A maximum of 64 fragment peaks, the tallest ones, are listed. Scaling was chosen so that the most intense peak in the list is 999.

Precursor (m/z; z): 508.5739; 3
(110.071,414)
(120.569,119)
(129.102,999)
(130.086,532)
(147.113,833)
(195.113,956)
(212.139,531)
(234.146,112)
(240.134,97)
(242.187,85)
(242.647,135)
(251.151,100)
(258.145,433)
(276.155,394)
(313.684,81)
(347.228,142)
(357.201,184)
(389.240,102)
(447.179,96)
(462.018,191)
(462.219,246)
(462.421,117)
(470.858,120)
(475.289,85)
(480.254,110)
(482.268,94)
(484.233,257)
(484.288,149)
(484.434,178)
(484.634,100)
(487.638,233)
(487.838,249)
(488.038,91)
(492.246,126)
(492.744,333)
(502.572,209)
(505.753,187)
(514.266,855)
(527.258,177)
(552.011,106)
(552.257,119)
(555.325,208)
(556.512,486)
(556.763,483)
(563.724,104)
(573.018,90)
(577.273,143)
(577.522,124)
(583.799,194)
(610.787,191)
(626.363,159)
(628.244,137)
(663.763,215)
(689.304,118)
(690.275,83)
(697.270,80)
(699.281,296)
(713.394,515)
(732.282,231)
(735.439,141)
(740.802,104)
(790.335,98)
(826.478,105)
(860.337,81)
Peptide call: KLSELEHM(+15.99)C(+47.98)LEK
Match probability: 0.35
Annotated peaks: 129.10: y1-H2O | 147.11: y1 | 130.09: y1-NH3 | 258.15: y2-H2O | 110.07: H immonium | 276.16: y2 | 492.74: b8++ | 484.23: b8-NH3++ | 502.57: precursor-H2O+++ | 689.30: b11++ | 389.24: y3 | 242.19: b2

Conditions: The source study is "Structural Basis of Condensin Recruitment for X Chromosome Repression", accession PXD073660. This sample is of Caenorhabditis elegans origin. The enzyme used for digestion was trypsin. The mass spectrometer used for acquisition was Orbitrap Ascend.